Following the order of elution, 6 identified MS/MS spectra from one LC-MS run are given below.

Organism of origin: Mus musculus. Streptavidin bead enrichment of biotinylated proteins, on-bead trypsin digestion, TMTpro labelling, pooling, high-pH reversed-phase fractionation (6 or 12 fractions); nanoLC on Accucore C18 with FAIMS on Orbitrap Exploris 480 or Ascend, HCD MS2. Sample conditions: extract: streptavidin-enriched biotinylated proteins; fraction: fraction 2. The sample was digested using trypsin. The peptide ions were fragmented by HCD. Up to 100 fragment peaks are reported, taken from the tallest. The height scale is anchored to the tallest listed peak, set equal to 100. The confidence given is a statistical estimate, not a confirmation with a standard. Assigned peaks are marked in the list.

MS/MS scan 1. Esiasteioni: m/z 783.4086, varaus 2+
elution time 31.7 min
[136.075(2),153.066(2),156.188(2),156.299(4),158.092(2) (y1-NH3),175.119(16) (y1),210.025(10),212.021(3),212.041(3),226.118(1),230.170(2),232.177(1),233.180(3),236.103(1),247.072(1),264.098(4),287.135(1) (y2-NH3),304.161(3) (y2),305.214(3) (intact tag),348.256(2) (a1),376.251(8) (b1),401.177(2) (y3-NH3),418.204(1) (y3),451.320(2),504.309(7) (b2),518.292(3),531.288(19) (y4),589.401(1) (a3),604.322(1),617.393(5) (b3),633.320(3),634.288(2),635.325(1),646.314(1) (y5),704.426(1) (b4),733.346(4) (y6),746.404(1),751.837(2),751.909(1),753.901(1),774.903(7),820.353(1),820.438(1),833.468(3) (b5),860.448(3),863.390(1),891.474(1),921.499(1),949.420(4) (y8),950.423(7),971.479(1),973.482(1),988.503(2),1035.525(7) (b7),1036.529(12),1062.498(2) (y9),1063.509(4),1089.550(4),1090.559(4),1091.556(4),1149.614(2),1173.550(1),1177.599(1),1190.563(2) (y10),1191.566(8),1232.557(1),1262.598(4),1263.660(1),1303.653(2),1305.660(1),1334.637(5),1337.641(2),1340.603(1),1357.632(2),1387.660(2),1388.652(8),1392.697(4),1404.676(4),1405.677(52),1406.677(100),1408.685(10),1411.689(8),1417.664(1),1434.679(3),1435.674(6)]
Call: [+304.2071]-AQISESDLNER, very high
Chemical formula: C58[13C]7H109N17[15N]2O25 | Precursor error: +0.6 ppm | Intensity explained: 22% | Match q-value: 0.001 | Organism: Mus musculus | Residues whose order the peaks leave open: none

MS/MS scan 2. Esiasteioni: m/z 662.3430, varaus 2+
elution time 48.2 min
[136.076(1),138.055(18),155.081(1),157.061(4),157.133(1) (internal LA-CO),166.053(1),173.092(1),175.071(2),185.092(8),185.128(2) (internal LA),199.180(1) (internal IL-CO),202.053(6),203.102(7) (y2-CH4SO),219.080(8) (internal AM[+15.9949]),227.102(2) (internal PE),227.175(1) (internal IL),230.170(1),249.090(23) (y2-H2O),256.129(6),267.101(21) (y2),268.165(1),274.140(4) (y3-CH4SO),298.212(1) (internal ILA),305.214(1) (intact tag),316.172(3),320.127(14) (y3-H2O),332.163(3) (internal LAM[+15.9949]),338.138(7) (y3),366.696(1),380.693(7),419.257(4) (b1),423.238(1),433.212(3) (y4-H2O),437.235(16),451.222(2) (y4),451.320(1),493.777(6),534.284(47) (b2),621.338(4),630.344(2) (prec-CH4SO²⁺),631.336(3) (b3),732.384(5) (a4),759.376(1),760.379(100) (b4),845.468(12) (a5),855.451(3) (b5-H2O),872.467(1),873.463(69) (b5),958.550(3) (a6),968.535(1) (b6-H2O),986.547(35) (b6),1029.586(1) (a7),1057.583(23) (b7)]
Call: [+304.2071]-NDPEILAM[+15.9949]T, very high
Chemical formula: C50[13C]7H95N11[15N]2O20S | Precursor error: +0.1 ppm | Intensity explained: 82% | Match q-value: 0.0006 | Organism: Mus musculus | Residues whose order the peaks leave open: M8-T9

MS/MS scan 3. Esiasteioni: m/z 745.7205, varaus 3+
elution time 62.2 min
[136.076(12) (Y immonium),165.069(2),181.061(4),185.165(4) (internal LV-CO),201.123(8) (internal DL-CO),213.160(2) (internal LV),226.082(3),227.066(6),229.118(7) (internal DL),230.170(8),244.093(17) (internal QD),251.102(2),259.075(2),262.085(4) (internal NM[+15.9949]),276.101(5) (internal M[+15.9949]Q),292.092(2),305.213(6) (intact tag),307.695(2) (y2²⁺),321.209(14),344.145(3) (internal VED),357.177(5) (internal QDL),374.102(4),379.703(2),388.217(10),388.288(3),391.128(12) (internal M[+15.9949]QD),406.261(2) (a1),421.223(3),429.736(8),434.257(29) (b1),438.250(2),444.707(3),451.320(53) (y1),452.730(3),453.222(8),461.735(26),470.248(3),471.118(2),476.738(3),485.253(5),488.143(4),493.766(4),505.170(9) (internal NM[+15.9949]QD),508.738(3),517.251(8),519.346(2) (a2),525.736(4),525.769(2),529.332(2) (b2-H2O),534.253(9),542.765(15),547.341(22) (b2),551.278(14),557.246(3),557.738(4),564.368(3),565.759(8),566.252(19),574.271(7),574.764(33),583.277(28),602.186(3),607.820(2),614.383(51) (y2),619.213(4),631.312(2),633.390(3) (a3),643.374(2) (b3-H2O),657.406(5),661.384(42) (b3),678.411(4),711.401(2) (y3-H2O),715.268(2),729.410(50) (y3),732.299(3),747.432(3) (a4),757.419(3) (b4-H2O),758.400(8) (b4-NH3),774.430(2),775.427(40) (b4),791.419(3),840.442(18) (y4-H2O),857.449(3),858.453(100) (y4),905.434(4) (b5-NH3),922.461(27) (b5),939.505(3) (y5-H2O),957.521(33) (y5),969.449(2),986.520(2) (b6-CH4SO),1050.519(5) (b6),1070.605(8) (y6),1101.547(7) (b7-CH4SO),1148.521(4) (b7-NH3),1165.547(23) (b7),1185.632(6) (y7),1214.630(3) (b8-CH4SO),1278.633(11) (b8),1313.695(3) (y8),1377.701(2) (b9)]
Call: [+304.2071]-ELNNM[+15.9949]QDLVEDYK[+304.2071], very high
Chemical formula: C84[13C]14H157N19[15N]4O33S | Precursor error: +0.5 ppm | Intensity explained: 67% | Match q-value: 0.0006 | Organism: Homo sapiens | Residues whose order the peaks leave open: none

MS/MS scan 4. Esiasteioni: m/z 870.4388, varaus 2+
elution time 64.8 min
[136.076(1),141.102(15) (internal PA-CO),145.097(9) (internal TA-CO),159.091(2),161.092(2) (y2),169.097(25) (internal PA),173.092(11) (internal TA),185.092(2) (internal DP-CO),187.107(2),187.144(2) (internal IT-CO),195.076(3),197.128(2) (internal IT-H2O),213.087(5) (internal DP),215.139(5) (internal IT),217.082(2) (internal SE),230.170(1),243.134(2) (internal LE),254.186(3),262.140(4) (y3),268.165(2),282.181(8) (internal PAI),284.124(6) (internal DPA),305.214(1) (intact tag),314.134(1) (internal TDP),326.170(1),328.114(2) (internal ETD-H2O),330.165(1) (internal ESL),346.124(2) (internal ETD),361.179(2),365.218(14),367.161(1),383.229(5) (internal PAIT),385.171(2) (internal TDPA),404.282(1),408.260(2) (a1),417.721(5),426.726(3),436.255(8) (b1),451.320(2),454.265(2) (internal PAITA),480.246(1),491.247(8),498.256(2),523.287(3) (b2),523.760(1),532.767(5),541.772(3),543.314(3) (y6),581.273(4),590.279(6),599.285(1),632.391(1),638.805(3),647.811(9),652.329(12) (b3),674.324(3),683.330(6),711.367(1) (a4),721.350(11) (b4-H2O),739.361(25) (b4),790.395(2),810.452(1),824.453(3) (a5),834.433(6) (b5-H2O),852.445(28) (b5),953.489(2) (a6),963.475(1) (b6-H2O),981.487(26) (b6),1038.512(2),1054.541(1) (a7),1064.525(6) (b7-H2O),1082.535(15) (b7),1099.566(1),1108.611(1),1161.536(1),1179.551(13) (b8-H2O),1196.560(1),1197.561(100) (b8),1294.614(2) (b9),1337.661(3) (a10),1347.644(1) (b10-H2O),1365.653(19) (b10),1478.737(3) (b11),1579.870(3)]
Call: [+304.2071]-MSESLETDPAITAA, very high
Chemical formula: C67[13C]7H123N15[15N]2O28S | Precursor error: +0.6 ppm | Intensity explained: 79% | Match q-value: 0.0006 | Organism: Mus musculus | Residues whose order the peaks leave open: none

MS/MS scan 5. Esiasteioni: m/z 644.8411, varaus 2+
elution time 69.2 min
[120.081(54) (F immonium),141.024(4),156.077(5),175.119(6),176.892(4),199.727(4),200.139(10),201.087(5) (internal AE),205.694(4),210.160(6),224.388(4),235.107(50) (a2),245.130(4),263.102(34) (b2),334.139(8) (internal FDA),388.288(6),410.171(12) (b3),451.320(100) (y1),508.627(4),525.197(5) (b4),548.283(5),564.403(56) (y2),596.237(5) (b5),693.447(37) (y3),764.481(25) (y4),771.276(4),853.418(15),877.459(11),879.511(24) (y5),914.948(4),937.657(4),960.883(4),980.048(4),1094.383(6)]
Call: DFFDAEIK[+304.2071], very high
Chemical formula: C54[13C]7H90N10[15N]2O18 | Precursor error: +0.4 ppm | Intensity explained: 78% | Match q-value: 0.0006 | Organism: Mus musculus | Residues whose order the peaks leave open: D1-F2

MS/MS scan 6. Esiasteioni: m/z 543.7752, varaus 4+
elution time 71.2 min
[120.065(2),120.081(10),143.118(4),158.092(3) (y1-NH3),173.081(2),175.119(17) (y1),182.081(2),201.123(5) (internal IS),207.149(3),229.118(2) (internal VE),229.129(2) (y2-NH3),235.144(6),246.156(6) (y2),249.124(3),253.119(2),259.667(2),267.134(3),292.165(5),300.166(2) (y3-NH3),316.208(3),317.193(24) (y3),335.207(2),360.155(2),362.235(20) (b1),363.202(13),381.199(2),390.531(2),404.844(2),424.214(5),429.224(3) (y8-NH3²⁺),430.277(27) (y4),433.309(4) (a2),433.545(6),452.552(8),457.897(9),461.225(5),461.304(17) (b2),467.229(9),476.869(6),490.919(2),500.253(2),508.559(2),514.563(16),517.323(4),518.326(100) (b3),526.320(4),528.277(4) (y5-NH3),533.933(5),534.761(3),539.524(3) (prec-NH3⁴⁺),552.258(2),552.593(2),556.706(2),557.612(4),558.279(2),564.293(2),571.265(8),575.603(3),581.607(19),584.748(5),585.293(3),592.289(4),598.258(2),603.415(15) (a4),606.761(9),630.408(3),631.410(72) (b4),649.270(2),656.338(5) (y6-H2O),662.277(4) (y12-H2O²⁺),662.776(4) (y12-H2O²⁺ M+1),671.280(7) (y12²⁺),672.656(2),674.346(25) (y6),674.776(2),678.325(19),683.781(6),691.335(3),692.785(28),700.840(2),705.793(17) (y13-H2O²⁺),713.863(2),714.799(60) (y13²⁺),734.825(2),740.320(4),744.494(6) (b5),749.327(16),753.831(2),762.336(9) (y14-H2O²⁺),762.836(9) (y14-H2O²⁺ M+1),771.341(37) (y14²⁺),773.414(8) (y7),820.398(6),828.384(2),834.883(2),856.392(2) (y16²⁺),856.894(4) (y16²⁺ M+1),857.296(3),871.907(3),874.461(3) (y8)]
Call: [+304.2071]-GVGIISEGNETVEDIAAR with a calcium ion in place of two protons (+37.947 Da) (unlocalised), high